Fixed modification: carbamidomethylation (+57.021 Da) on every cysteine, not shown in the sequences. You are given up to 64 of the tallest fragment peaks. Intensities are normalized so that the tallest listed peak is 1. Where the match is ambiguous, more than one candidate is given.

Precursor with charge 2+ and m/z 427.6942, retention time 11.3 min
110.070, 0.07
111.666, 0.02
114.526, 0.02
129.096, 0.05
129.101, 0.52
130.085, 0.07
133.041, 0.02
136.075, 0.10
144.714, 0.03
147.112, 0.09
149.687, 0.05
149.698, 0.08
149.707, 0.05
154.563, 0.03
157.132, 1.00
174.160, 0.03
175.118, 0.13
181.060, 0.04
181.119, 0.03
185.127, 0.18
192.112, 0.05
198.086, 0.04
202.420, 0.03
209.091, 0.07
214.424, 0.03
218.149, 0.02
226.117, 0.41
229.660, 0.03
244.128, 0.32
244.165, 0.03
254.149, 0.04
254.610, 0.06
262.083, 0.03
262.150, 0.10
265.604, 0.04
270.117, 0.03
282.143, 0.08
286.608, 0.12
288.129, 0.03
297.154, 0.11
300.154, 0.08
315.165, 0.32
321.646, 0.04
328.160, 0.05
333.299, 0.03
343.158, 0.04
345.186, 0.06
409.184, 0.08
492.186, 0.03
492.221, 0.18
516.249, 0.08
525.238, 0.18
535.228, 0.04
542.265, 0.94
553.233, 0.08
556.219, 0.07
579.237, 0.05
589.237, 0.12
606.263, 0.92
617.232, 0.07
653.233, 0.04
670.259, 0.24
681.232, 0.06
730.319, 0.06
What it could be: {"AINM[+15.9949]M[+15.9949]SR": "near certain"}
Mods: oxidation on M4 and oxidation on M5
Elemental formula: C32H59N11O12S2
Theoretical neutral mass: 853.3786 Da
Precursor error: -5.6 ppm
Backbone bonds with an ion: 5 of 6
Residues whose order the peaks leave open: A1-I2
Fragment assignments:
a2 157.132
y1 175.118
b2 185.127
y2 262.150
b3-NH3 282.143
y3-CH4SO 345.186
y3 409.184
y4-CH4SO 492.221
y4 556.219
y5-CH4SO 606.263
y5-NH3 653.233
y5 670.259

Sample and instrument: The sample was digested using trypsin. Precursors were fragmented using HCD; instrument: Orbitrap Fusion Lumos.